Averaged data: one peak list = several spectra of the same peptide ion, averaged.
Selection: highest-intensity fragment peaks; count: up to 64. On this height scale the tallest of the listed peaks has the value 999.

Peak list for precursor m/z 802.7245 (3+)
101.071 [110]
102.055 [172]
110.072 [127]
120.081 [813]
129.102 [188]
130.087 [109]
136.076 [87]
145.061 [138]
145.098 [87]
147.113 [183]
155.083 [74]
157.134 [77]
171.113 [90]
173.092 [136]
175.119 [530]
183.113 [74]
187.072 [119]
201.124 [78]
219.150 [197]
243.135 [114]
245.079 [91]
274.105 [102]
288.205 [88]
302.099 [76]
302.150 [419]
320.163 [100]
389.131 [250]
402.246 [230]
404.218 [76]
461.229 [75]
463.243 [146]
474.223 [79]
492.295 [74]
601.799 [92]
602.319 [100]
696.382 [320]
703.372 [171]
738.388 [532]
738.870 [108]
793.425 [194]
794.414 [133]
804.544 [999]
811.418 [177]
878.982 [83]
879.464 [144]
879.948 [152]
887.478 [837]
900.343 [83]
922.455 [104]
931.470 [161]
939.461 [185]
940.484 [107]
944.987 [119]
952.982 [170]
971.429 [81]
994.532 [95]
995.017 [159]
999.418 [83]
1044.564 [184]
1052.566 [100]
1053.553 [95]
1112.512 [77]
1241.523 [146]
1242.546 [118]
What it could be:
* SGEDIFGDGVLEILQDGFGFLR with a sodium ion in place of a proton (+21.982 Da) (unlocalised)	high
Protein match: Transcription termination factor Rho (rho, P0AG30); Location: 45-66
Fragment matches: y1 +R = 175.119 | y2 +L = 288.205 | y4 +GF = 492.295 | y6 +GF = 696.382 | y7 +D = 811.418 | y8 +Q = 939.461 | y9 +L = 1052.566 | y14++ = 793.425 | y16++ +GD = 879.464 | y17++ +F = 952.982 | b2 +SG = 145.061 | b3 +E = 274.105 | b4 +D = 389.131 | b12 = 1241.523 | y8-NH3 = 922.455 | y8-H2O++ = 461.229 | int. GED = 302.099 | Imm-Q = 101.071 | Imm-E = 102.055 | Imm-F = 120.081 | y9 isotope = 1053.553 | b12 isotope = 1242.546

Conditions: The sample was obtained from Escherichia coli. Method used for fragmentation: HCD.